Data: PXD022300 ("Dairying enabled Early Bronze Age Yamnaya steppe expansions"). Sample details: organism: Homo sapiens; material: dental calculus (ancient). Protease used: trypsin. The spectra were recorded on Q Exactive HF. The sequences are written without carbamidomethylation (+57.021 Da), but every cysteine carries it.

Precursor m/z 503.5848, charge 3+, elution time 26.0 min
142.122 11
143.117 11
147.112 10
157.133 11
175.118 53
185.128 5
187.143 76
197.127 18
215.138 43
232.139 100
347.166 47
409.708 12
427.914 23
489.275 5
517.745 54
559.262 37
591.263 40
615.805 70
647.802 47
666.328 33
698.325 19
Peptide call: LTLM[+15.9949]SESLRN[+0.9840]DGR
Conf.: near certain
PTMs: oxidation on M4 and deamidation on N10; Precursor mass error: +1.7 ppm; Backbone bonds with an ion: 8 of 12
Explained peaks: 175.118 -> y1 | 232.139 -> y2 | 347.166 -> y3 | 409.708 -> y7^2+ | 517.745 -> y9^2+ | 591.263 -> y10^2+ | 647.802 -> y11^2+ | 698.325 -> y12^2+ | 215.138 -> b2 | 559.262 -> y10-64^2+ | 615.805 -> y11-64^2+ | 666.328 -> y12-64^2+ | 197.127 -> b2-18 | 187.143 -> a2